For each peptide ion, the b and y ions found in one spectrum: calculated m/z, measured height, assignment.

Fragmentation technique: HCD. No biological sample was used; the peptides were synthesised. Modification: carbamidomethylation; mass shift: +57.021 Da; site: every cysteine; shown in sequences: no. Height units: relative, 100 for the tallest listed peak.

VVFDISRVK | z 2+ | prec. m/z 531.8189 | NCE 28
[
- 147.113 (5) (y1)
- 199.144 (35) (b2)
- 246.181 (2) (y2)
- 301.703 (2) (y5^2+)
- 346.213 (2) (b3)
- 359.216 (1) (y6^2+)
- 402.282 (1) (y3)
- 409.232 (2) (b7^2+)
- 432.751 (50) (y7^2+)
- 461.239 (5) (b4)
- 482.285 (20) (y8^2+)
- 489.314 (14) (y4)
- 574.324 (1) (b5)
- 602.398 (17) (y5)
- 717.425 (27) (y6)
- 817.457 (4) (b7)
- 864.494 (100) (y7)
- 916.525 (4) (b8)
- 963.562 (5) (y8)
]

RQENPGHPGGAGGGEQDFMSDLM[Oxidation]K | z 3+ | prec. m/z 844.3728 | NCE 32
[
- 147.113 (14) (y1)
- 285.167 (3) (b2)
- 294.148 (20) (y2)
- 407.232 (11) (y3)
- 410.196 (21) (b7^2+)
- 414.210 (6) (b3)
- 458.723 (3) (b8^2+)
- 487.234 (7) (b9^2+)
- 515.744 (10) (b10^2+)
- 522.259 (4) (y4)
- 528.253 (23) (b4)
- 551.263 (12) (b11^2+)
- 579.774 (12) (b12^2+)
- 608.284 (7) (b13^2+)
- 609.291 (8) (y5)
- 625.305 (2) (b5)
- 636.795 (5) (b14^2+)
- 682.327 (50) (b6)
- 701.316 (9) (b15^2+)
- 740.332 (5) (y6)
- 765.346 (5) (b16^2+)
- 819.386 (100) (b7)
- 822.859 (36) (b17^2+)
- 856.866 (16) (y17^2+)
- 887.400 (4) (y7)
- 896.393 (18) (b18^2+)
- 916.438 (3) (b8)
- 961.914 (5) (b19^2+)
- 1002.427 (5) (y8)
- 1002.433 (5) (y20^2+)
- 1030.481 (2) (b10)
- 1062.943 (14) (b21^2+)
- 1101.518 (2) (b11)
- 1119.485 (3) (b22^2+)
- 1130.486 (3) (y9)
- 1430.593 (3) (y13)
]

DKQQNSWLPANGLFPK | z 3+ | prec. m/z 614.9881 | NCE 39
[
- 147.113 (52) (y1)
- 244.129 (13) (b2)
- 244.166 (100) (y2)
- 351.164 (4) (b6^2+)
- 372.188 (12) (b3)
- 391.234 (36) (y3)
- 422.240 (11) (y8^2+)
- 500.246 (9) (b4)
- 504.318 (3) (y4)
- 561.340 (17) (y5)
- 614.289 (9) (b5)
- 615.338 (31) (y11^2+)
- 675.382 (9) (y6)
- 746.420 (13) (y7)
- 843.472 (37) (y8)
- 887.401 (10) (b7)
- 1000.485 (4) (b8)
]

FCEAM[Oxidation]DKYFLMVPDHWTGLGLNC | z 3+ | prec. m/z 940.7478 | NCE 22
[
- 179.048 (55) (y1)
- 293.091 (93) (y2)
- 308.106 (8) (b2)
- 406.175 (10) (y3)
- 437.149 (3) (b3)
- 463.197 (24) (y4)
- 508.186 (4) (b4)
- 576.281 (3) (y5)
- 633.302 (13) (y6)
- 635.288 (3) (y11^2+)
- 726.803 (15) (b11^2+)
- 776.338 (17) (b12^2+)
- 1043.947 (3) (b16^2+)
- 1094.470 (21) (b17^2+)
- 1122.981 (10) (b18^2+)
- 1179.523 (75) (b19^2+)
- 1208.034 (40) (b20^2+)
- 1257.068 (9) (y21^2+)
- 1264.576 (100) (b21^2+)
- 1269.568 (17) (y11)
- 1321.597 (45) (b22^2+)
]

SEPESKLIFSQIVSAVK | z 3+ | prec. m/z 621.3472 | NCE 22
[
- 147.113 (38) (y1)
- 217.082 (8) (b2)
- 246.181 (5) (y2)
- 308.705 (5) (y6^2+)
- 317.218 (10) (y3)
- 372.734 (14) (y7^2+)
- 404.250 (35) (y4)
- 416.250 (41) (y8^2+)
- 442.740 (8) (b8^2+)
- 489.785 (7) (y9^2+)
- 503.319 (100) (y5)
- 516.274 (27) (b9^2+)
- 546.327 (10) (y10^2+)
- 559.790 (16) (b10^2+)
- 616.403 (48) (y6)
- 623.819 (43) (b11^2+)
- 680.361 (43) (b12^2+)
- 729.896 (12) (b13^2+)
- 744.461 (27) (y7)
- 771.388 (9) (b7)
- 858.464 (17) (b16^2+)
- 884.472 (13) (b8)
- 978.562 (12) (y9)
- 1031.541 (15) (b9)
- 1246.631 (7) (b11)
]

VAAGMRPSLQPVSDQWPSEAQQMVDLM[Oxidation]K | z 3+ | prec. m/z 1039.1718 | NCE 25
[
- 147.113 (4) (y1)
- 171.113 (4) (b2)
- 294.148 (10) (y2)
- 407.232 (9) (y3)
- 506.274 (8) (b10^2+)
- 522.259 (30) (y4)
- 554.800 (9) (b11^2+)
- 586.313 (13) (b6)
- 604.334 (7) (b12^2+)
- 621.328 (11) (y5)
- 647.850 (4) (b13^2+)
- 696.828 (64) (y12^2+)
- 705.364 (4) (b14^2+)
- 752.368 (12) (y6)
- 769.393 (18) (b15^2+)
- 770.398 (11) (b8)
- 789.868 (15) (y13^2+)
- 862.433 (49) (b16^2+)
- 880.427 (8) (y7)
- 883.482 (11) (b9)
- 910.959 (6) (b17^2+)
- 954.475 (3) (b18^2+)
- 1008.485 (10) (y8)
- 1011.540 (100) (b10)
- 1052.988 (9) (y18^2+)
- 1079.522 (14) (y9)
- 1173.559 (3) (y20^2+)
- 1182.574 (3) (b22^2+)
- 1207.662 (20) (b12)
- 1294.694 (7) (b13)
- 1295.597 (8) (y11)
- 1392.650 (91) (y12)
- 1409.721 (12) (b14)
- 1537.779 (21) (b15)
- 1578.729 (7) (y13)
- 1723.858 (23) (b16)
]

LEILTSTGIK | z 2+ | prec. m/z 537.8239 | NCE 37
[
- 147.113 (13) (y1)
- 243.134 (100) (b2)
- 260.197 (6) (y2)
- 317.218 (17) (y3)
- 356.218 (9) (b3)
- 418.266 (18) (y4)
- 505.298 (21) (y5)
- 606.346 (62) (y6)
- 719.430 (55) (y7)
- 832.514 (53) (y8)
- 961.556 (14) (y9)
]

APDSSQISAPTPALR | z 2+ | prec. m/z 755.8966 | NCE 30
[
- 169.097 (6) (b2)
- 175.119 (6) (y1)
- 284.124 (10) (b3)
- 288.203 (1) (y2)
- 371.156 (8) (b4)
- 456.293 (13) (y4)
- 458.188 (6) (b5)
- 557.341 (2) (y5)
- 586.247 (16) (b6)
- 654.393 (55) (y6)
- 699.331 (17) (b7)
- 720.378 (23) (y14^2+)
- 725.430 (27) (y7)
- 786.363 (6) (b8)
- 812.462 (100) (y8)
- 857.400 (7) (b9)
- 925.547 (41) (y9)
- 1053.605 (22) (y10)
- 1055.500 (1) (b11)
- 1140.637 (15) (y11)
- 1227.669 (10) (y12)
- 1342.696 (10) (y13)
]

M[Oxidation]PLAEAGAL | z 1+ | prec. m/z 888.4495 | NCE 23
[
- 245.095 (7) (b2)
- 331.198 (4) (y4)
- 358.180 (16) (b3)
- 429.217 (32) (b4)
- 460.240 (4) (y5)
- 531.277 (9) (y6)
- 558.259 (47) (b5)
- 629.296 (64) (b6)
- 644.361 (7) (y7)
- 686.318 (39) (b7)
- 741.414 (3) (y8)
- 757.355 (100) (b8)
]

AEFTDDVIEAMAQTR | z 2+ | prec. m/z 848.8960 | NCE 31
[
- 175.119 (11) (y1)
- 201.087 (34) (b2)
- 276.167 (12) (y2)
- 348.155 (12) (b3)
- 404.225 (9) (y3)
- 449.203 (7) (b4)
- 475.262 (26) (y4)
- 564.230 (4) (b5)
- 606.303 (27) (y5)
- 677.340 (44) (y6)
- 679.257 (9) (b6)
- 778.325 (9) (b7)
- 806.383 (76) (y7)
- 891.409 (3) (b8)
- 919.467 (100) (y8)
- 1018.535 (25) (y9)
- 1020.452 (2) (b9)
- 1133.562 (25) (y10)
- 1248.589 (27) (y11)
- 1349.637 (25) (y12)
- 1496.705 (7) (y13)
]